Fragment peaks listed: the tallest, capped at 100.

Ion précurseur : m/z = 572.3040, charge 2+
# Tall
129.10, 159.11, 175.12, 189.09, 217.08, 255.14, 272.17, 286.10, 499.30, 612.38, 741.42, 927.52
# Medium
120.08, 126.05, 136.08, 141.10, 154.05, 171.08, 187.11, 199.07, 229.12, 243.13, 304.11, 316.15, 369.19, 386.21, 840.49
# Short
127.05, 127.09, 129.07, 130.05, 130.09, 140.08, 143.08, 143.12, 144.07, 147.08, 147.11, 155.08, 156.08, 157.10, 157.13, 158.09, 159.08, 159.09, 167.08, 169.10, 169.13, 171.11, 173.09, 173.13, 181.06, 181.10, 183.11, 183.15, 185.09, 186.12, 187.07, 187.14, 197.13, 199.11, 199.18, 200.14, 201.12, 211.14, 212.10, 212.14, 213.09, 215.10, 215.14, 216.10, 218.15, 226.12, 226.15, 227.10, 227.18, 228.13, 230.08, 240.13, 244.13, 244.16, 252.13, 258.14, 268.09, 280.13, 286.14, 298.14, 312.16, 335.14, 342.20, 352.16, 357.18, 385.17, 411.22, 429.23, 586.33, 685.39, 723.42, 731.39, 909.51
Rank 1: SESVELLNPR
Reliability: high
Mods: none
Chemical formula: C48H82N14O18
Calculated mass: 1142.5932 Da
Explained intensity: 67%
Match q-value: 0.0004
Observed mass: 1142.593 Da
Matched peaks: y6 at 741.42; b2 at 217.08; y8 at 927.52; a2 at 189.09; y5 at 612.38; b3-18 at 286.10; y4 at 499.30; int. SV-28 at 159.11; y2 at 272.17; y2-17 at 255.14; y1 at 175.12; y7 at 840.49; y3 at 386.21; int. SV at 187.11; y3-17 at 369.19; b3 at 304.11; int. ESV at 316.15; b2-18 at 199.07; int. VE at 229.12; int. EL at 243.13; y6-18 at 723.42; int. VE-28 at 201.12; b4-18 at 385.17; int. EL-28 at 215.14; int. ESV-18 at 298.14; int. SV-18 at 169.10; y1-17 at 158.09; int. SVEL at 429.23; y8-18 at 909.51; int. LN at 228.13; int. NP at 212.10; int. VEL at 342.20; int. LN-28 at 200.14; int. LL-28 at 199.18; int. LL at 227.18

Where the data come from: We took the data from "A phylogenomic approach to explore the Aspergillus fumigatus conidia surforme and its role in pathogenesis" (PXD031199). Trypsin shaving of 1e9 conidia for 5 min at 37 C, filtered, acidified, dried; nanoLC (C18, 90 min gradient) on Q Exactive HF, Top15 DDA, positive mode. Conditions of this sample: material: conidial surface peptides (trypsin shaving); medium: potato dextrose agar. Proteolysis: trypsin. The instrument was Q Exactive HF.